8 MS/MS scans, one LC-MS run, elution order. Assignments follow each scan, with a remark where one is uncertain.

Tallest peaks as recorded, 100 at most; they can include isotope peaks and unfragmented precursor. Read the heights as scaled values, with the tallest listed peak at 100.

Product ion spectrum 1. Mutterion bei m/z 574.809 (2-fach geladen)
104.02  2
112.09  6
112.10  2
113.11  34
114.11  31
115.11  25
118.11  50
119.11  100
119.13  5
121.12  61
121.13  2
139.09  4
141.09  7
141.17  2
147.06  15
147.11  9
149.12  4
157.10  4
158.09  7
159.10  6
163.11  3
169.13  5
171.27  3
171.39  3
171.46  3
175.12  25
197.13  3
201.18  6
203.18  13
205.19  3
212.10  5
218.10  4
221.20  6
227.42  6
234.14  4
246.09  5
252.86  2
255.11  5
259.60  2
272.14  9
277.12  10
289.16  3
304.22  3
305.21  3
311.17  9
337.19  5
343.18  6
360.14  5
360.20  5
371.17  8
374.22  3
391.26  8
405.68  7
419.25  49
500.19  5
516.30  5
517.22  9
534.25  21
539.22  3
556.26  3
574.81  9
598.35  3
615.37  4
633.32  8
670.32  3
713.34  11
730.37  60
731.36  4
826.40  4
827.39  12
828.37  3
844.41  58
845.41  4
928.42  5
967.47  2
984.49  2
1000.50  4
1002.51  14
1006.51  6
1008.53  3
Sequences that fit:
  [iTRAQ8plex]-NPVC[Propionamide]ANR, 90%
Modifications: an iTRAQ 8-plex tag on the N-terminus and propionamide on C4
Molecular formula: C40[13C]7H81N16[15N]O14S
Residues the ladder does not order: none
Ions assigned:
- 175.12: y1
- 289.16: y2
- 360.20: y3
- 534.25: y4
- 633.32: y5
- 730.37: y6
- 419.25: b1
- 516.30: b2
- 615.37: b3
- 158.09: y1-NH3
- 272.14: y2-NH3
- 343.18: y3-NH3
- 517.22: y4-NH3
- 713.34: y6-NH3
- 598.35: b3-NH3
- 391.26: a1
- 574.81: prec^2
- 169.13: internal-PV-CO
- 197.13: internal-PV
- 218.10: internal-C[Propionamide]A-CO
- 246.09: internal-C[Propionamide]A
- 371.17: internal-PVC[Propionamide]
- 556.26: internal-PVC[Propionamide]AN
- 112.09: imm(R-NH3)
- 113.11: reporter ion
- 114.11: reporter ion
- 115.11: reporter ion
- 118.11: reporter ion
- 119.11: reporter ion
- 121.12: reporter ion
- 731.36: y6 M+1

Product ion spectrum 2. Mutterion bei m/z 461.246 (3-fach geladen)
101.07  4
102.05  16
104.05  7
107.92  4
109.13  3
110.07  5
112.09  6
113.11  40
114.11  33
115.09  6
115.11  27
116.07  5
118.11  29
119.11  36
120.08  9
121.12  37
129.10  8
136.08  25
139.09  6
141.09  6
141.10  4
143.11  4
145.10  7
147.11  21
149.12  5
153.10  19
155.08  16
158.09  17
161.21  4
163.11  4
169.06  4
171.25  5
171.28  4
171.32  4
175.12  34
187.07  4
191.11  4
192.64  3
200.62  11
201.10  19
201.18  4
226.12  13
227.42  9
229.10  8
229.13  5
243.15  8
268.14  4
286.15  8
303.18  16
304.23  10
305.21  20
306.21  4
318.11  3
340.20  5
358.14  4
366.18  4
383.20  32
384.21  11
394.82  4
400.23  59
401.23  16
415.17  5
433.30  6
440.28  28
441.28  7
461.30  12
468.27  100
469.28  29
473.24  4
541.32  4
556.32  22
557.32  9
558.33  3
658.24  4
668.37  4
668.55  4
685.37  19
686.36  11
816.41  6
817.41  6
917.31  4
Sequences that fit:
  [iTRAQ8plex]-YPMEGVPGAR as its M+1 isotope, 99%
Modifications: an iTRAQ 8-plex tag on the N-terminus
Molecular formula: C54[13C]7H97N16[15N]O17S
Residues the ladder does not order: G5-V6, G8-A9
Ions assigned:
- 175.12: y1
- 303.18: y3
- 400.23: y4
- 200.62: y4^2
- 556.32: y6
- 685.37: y7
- 816.41: y8
- 468.27: b1
- 158.09: y1-NH3
- 229.13: y2-NH3
- 286.15: y3-NH3
- 383.20: y4-NH3
- 440.28: a1
- 668.37: a3
- 155.08: internal-PG
- 169.06: internal-EG-H2O
- 187.07: internal-EG
- 201.10: internal-PM-CO
- 226.12: internal-PGA
- 229.10: internal-PM
- 318.11: internal-MEG
- 358.14: internal-PME
- 415.17: internal-PMEG
- 102.05: imm(E)
- 104.05: imm(M)
- 112.09: imm(R-NH3)
- 136.08: imm(Y)
- 305.21: whole tag
- 113.11: reporter ion
- 114.11: reporter ion
- 115.11: reporter ion
- 118.11: reporter ion
- 119.11: reporter ion
- 121.12: reporter ion
- 306.21: whole tag M+1
- 384.21: y4-NH3 M+1
- 401.23: y4 M+1
- 441.28: a1 M+1
- 469.28: b1 M+1
- 557.32: y6 M+1
- 558.33: y6 M+2
- 686.36: y7 M+1
- 817.41: y8 M+1

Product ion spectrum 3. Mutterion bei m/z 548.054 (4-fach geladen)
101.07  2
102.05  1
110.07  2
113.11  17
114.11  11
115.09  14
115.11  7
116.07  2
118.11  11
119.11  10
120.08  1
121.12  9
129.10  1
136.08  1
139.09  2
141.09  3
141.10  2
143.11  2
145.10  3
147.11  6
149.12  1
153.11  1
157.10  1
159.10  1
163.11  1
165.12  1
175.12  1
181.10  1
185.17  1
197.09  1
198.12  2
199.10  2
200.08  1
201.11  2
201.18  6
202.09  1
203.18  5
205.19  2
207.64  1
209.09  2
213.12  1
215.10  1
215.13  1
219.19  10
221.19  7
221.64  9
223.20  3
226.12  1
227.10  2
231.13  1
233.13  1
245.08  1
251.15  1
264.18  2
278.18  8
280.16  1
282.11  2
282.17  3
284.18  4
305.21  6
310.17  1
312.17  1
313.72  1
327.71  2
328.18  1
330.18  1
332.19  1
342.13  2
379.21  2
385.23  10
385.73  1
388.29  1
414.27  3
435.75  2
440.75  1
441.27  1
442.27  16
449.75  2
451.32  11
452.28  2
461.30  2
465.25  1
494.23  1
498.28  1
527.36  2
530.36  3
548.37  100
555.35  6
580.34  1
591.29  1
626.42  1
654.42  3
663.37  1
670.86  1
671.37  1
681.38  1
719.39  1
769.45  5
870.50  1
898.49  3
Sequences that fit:
  [iTRAQ8plex]-FQTAPPGK[iTRAQ8plex]YPN[Deamidated]GFR, 75%
  other, 25%
Ions assigned:
- 175.12: y1
- 379.21: y3
- 494.23: y4
- 591.29: y5
- 670.86: y9^2
- 719.39: y10^2
- 452.28: b1
- 580.34: b2
- 681.38: b3
- 663.37: b3-H2O
- 101.07: imm(Q)
- 136.08: imm(Y)
- 305.21: whole tag
- 113.11: reporter ion
- 114.11: reporter ion
- 115.11: reporter ion
- 118.11: reporter ion
- 119.11: reporter ion
- 121.12: reporter ion
- 671.37: y9^2 M+1

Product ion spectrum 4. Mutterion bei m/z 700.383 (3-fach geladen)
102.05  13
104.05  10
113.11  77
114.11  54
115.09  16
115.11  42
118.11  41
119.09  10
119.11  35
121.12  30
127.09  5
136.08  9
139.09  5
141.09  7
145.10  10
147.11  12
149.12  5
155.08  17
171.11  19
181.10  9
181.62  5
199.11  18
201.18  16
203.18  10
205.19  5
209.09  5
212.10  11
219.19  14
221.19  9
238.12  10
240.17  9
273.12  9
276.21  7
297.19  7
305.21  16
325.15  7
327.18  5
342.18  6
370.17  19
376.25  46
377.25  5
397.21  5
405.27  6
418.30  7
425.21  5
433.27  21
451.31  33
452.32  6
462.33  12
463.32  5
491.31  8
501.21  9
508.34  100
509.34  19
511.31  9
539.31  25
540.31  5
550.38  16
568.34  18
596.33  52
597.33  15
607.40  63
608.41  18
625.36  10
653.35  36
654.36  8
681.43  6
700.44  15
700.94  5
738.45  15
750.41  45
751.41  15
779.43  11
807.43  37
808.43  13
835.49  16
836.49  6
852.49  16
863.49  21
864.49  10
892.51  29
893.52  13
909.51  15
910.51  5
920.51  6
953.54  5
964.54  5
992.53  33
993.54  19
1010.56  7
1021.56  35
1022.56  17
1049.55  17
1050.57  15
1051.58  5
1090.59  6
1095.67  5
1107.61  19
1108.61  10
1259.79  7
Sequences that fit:
  [iTRAQ8plex]-AYGPGIEPTGNM[Carbamidomethyl]VK[iTRAQ8plex], 70%
  other, 30%
Ions assigned:
- 451.31: y1
- 550.38: y2
- 738.45: y3
- 852.49: y4
- 909.51: y5
- 1010.56: y6
- 1107.61: y7
- 376.25: b1
- 539.31: b2
- 596.33: b3
- 750.41: b5
- 863.49: b6
- 992.53: b7
- 1090.59: y7-NH3
- 511.31: a2
- 568.34: a3
- 835.49: a6
- 964.54: a7
- 212.10: internal-GPG
- 273.12: internal-TGN
- 370.17: internal-PTGN
- 397.21: internal-PGIE
- 102.05: imm(E)
- 104.05: imm(M)
- 136.08: imm(Y)
- 305.21: whole tag
- 113.11: reporter ion
- 114.11: reporter ion
- 115.11: reporter ion
- 118.11: reporter ion
- 119.11: reporter ion
- 121.12: reporter ion
- 377.25: b1 M+1
- 452.32: y1 M+1
- 540.31: b2 M+1
- 597.33: b3 M+1
- 751.41: b5 M+1
- 836.49: a6 M+1
- 864.49: b6 M+1
- 910.51: y5 M+1
- 993.54: b7 M+1
- 1108.61: y7 M+1

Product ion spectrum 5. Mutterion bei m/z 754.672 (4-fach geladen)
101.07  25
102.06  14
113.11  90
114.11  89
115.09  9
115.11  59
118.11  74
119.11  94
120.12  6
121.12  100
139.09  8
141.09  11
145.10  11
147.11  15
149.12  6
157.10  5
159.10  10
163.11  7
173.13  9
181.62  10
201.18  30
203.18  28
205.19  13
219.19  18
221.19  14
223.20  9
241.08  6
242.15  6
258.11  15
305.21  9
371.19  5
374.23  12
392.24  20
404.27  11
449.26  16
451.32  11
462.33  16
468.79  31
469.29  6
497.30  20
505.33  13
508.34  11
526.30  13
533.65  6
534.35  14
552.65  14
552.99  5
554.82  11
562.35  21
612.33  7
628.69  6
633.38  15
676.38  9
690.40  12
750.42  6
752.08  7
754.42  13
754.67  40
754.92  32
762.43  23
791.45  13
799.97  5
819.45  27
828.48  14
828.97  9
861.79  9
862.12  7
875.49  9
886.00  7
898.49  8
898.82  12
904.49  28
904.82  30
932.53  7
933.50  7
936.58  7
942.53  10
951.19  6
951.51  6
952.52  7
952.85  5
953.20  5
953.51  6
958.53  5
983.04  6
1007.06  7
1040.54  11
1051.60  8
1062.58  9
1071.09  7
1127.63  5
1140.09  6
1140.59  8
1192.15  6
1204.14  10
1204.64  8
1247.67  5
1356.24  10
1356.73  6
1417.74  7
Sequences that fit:
  [iTRAQ8plex]-SIQEIQELD[Carbamidomethyl]K[iTRAQ8plex]DDESLRK[iTRAQ8plex], 30%
  [iTRAQ8plex]-SIQEIQELDK[iTRAQ8plex]D[Carbamidomethyl]DESLRK[iTRAQ8plex], 25%
  [iTRAQ8plex]-SIQE[Carbamidomethyl]IQELDK[iTRAQ8plex]DDESLRK[iTRAQ8plex], 15%
  other, 30%
Too few site-determining ions to place the modification firmly.
Ions assigned (top candidate):
- 451.32: y1
- 404.27: y4^2
- 936.58: y5
- 468.79: y5^2
- 1051.60: y6
- 526.30: y6^2
- 799.97: y8^2
- 533.65: y8^3
- 886.00: y9^2
- 942.53: y10^2
- 628.69: y10^3
- 1007.06: y11^2
- 1071.09: y12^2
- 1127.63: y13^2
- 752.08: y13^3
- 1192.15: y14^2
- 875.49: y16^3
- 392.24: b1
- 505.33: b2
- 633.38: b3
- 762.43: b4
- 1417.74: b9
- 983.04: b11^2
- 1040.54: b12^2
- 791.45: y8-NH3^2
- 1062.58: y12-NH3^2
- 1247.67: y15-NH3^2
- 1140.09: b14-NH3^2
- 750.42: prec-NH3^4
- 754.67: prec^4
- 371.19: internal-IQE
- 101.07: imm(Q)
- 102.06: imm(E)
- 113.11: reporter ion
- 114.11: reporter ion
- 115.11: reporter ion
- 118.11: reporter ion
- 119.11: reporter ion
- 120.12: reporter ion
- 121.12: reporter ion
- 469.29: y5^2 M+1
- 754.92: prec^4 M+1
- 1140.59: b14-NH3^2 M+1

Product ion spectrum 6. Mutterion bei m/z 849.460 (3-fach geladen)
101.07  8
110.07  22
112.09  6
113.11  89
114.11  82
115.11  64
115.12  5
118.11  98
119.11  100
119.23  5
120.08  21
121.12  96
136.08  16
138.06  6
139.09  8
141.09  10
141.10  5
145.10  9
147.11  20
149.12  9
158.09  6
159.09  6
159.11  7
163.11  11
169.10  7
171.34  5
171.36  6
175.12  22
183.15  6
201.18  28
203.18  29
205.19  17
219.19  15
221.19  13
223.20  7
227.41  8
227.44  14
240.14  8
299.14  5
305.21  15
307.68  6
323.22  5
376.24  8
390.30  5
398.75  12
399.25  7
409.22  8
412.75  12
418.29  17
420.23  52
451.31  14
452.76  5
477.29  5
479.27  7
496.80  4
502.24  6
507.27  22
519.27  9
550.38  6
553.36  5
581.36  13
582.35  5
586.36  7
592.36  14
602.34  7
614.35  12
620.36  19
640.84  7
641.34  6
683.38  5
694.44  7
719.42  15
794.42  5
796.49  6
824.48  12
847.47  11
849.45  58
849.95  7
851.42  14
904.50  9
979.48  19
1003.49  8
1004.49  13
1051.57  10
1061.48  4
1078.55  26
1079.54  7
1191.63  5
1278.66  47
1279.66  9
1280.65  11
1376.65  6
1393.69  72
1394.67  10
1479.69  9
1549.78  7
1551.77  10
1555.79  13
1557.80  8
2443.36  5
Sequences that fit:
  [iTRAQ8plex]-ATHPIPAAC[Carbamidomethyl]GIYYFEVK[iTRAQ8plex] as its M+1 isotope, 75%
  other, 25%
Ions assigned:
- 451.31: y1
- 550.38: y2
- 376.24: b1
- 477.29: b2
- 614.35: b3
- 307.68: b3^2
- 824.48: b5
- 412.75: b5^2
- 496.80: b7^2
- 1280.65: b10
- 640.84: b10^2
- 851.42: b13-H2O^2
- 586.36: a3
- 796.49: a5
- 110.07: imm(H)
- 136.08: imm(Y)
- 305.21: whole tag
- 113.11: reporter ion
- 114.11: reporter ion
- 115.11: reporter ion
- 115.12: reporter ion
- 118.11: reporter ion
- 119.11: reporter ion
- 121.12: reporter ion
- 641.34: b10^2 M+1

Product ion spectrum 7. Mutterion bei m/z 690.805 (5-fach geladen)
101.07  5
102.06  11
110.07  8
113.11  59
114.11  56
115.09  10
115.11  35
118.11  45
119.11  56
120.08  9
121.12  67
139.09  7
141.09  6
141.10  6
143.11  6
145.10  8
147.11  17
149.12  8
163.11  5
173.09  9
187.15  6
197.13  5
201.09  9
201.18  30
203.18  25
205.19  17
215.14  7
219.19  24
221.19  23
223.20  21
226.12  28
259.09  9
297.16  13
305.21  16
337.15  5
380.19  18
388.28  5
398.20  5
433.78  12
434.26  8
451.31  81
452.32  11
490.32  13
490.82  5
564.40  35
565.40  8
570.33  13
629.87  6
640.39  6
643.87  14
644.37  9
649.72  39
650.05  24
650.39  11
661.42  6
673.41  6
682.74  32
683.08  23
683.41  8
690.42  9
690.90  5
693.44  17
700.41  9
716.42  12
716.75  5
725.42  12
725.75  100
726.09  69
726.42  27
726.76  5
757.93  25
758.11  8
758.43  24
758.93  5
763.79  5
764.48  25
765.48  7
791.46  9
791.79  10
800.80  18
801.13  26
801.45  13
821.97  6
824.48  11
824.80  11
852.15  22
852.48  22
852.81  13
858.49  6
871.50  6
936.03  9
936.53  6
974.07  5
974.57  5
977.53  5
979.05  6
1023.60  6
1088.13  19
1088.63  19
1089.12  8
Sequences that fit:
  [iTRAQ8plex]-EK[iTRAQ8plex]LC[Carbamidomethyl]FLDK[iTRAQ8plex]VEPQATIAEIK[iTRAQ8plex] as its M+1 isotope, 80%
  [iTRAQ8plex]-EK[iTRAQ8plex]LC[Carbamidomethyl]FLDK[iTRAQ8plex]VEPQ[Deamidated]ATIAEIK[iTRAQ8plex], 20%
The extra dalton could be deamidation or an isotope peak.
Ions assigned (top candidate):
- 451.31: y1
- 564.40: y2
- 693.44: y3
- 764.48: y4
- 434.26: b1
- 433.78: b2^2
- 490.32: b3^2
- 570.33: b4^2
- 643.87: b5^2
- 700.41: b6^2
- 757.93: b7^2
- 974.07: b8^2
- 649.72: b8^3
- 1023.60: b9^2
- 682.74: b9^3
- 1088.13: b10^2
- 725.75: b10^3
- 758.11: b11^3
- 800.80: b12^3
- 824.48: b13^3
- 173.09: internal-AT
- 187.15: internal-TI-CO
- 197.13: internal-TI-H2O
- 201.09: internal-AE
- 215.14: internal-TI
- 226.12: internal-PQ
- 297.16: internal-PQA
- 398.20: internal-PQAT
- 661.42: internal-LDK[iTRAQ8plex]
- 101.07: imm(Q)
- 102.06: imm(E)
- 113.11: reporter ion
- 114.11: reporter ion
- 115.11: reporter ion
- 118.11: reporter ion
- 119.11: reporter ion
- 121.12: reporter ion
- 452.32: y1 M+1
- 490.82: b3^2 M+1
- 565.40: y2 M+1
- 644.37: b5^2 M+1
- 650.05: b8^3 M+1
- 650.39: b8^3 M+2
- 683.08: b9^3 M+1
- 683.41: b9^3 M+2
- 726.09: b10^3 M+1
- 726.42: b10^3 M+2
- 726.76: b10^3 M+3
- 758.43: b7^2 M+1
- 758.93: b7^2 M+2
- 765.48: y4 M+1
- 801.13: b12^3 M+1
- 801.45: b12^3 M+2
- 974.57: b8^2 M+1
- 1088.63: b10^2 M+1
- 1089.12: b10^2 M+2

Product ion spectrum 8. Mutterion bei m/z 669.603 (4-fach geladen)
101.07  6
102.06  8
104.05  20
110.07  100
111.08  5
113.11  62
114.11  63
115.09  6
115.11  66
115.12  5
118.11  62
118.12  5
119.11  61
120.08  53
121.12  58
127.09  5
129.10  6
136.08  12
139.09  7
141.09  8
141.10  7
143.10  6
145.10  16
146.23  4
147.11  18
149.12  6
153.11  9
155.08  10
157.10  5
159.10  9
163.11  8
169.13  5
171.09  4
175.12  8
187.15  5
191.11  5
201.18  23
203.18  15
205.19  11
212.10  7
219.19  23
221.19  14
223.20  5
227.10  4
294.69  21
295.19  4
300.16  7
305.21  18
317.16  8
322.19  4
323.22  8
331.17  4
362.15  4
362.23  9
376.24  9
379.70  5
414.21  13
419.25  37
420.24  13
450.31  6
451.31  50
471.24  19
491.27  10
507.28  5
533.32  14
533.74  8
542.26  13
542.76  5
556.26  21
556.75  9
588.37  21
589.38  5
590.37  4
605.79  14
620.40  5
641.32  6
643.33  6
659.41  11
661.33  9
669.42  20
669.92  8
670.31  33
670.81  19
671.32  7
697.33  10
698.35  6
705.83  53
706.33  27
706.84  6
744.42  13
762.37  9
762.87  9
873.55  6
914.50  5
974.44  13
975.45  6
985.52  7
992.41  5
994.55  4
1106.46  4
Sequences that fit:
  [iTRAQ8plex]-NPNDNDHVEAIFMTLAHK[iTRAQ8plex] as its M+1 isotope, 99%
Modifications: an iTRAQ 8-plex tag on the N-terminus and an iTRAQ 8-plex tag on K18
Molecular formula: C103[13C]14H184N32[15N]2O35S
Residues the ladder does not order: P2-D6, E9-A10, F12-M13, T14-L15
Ions assigned:
- 451.31: y1
- 588.37: y2
- 294.69: y2^2
- 659.41: y3
- 873.55: y5
- 419.25: b1
- 974.44: b6
- 556.26: b7^2
- 605.79: b8^2
- 705.83: b10^2
- 762.37: b11^2
- 697.33: b10-NH3^2
- 212.10: internal-PN
- 300.16: internal-VEA
- 322.19: internal-LAH
- 102.06: imm(E)
- 104.05: imm(M)
- 110.07: imm(H)
- 113.11: reporter ion
- 114.11: reporter ion
- 115.11: reporter ion
- 115.12: reporter ion
- 118.11: reporter ion
- 118.12: reporter ion
- 119.11: reporter ion
- 121.12: reporter ion
- 111.08: imm(H) M+1
- 556.75: b7^2 M+1
- 589.38: y2 M+1
- 706.33: b10^2 M+1
- 706.84: b10^2 M+2
- 762.87: b11^2 M+1
- 975.45: b6 M+1

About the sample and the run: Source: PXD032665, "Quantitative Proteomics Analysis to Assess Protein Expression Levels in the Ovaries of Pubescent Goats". organism=Capra hircus. Sample conditions: strain: Anhui white goat; material: ovary; itraq mix: prepubertal and pubertal ovaries. Digestion: trypsin. The instrument was Q Exactive HF.